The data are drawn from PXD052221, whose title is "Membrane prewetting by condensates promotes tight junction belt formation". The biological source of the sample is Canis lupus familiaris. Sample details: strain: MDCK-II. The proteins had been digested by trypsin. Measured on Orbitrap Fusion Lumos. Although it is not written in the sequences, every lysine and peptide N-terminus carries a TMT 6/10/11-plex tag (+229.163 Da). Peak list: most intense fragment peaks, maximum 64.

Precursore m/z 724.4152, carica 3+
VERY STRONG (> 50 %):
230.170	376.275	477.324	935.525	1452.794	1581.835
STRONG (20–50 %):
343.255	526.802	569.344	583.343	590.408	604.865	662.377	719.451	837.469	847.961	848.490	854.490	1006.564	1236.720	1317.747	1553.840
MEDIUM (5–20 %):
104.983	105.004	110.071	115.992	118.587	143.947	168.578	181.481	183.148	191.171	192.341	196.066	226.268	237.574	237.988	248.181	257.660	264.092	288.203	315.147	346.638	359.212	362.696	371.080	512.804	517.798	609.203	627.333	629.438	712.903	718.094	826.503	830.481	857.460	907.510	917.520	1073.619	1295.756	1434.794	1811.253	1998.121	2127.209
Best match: EERPIPTLASEEITK 99%
Calculated monoisotopic mass: 2170.2251 Da
Precursor mass error: -0.6 ppm
Cleavages seen: 10 of 14
Observed mass: 2170.224 Da
Peak identities: 376.275 [y1], 477.324 [y2], 590.408 [y3], 719.451 [y4], 848.490 [y5], 935.525 [y6], 1006.564 [y7], 1317.747 [y10], 359.212 [b1], 854.490 [b5], 526.802 [b7^2], 583.343 [b8^2], 1236.720 [b9], 662.377 [b10^2], 1452.794 [b11], 1581.835 [b12], 847.961 [b13^2], 830.481 [y5-H2O], 917.520 [y6-H2O], 627.333 [b3-NH3], 362.696 [b4-NH3^2], 837.469 [b5-NH3], 517.798 [b7-H2O^2], 826.503 [a5], 1553.840 [a12], 230.170 [cleaved tag]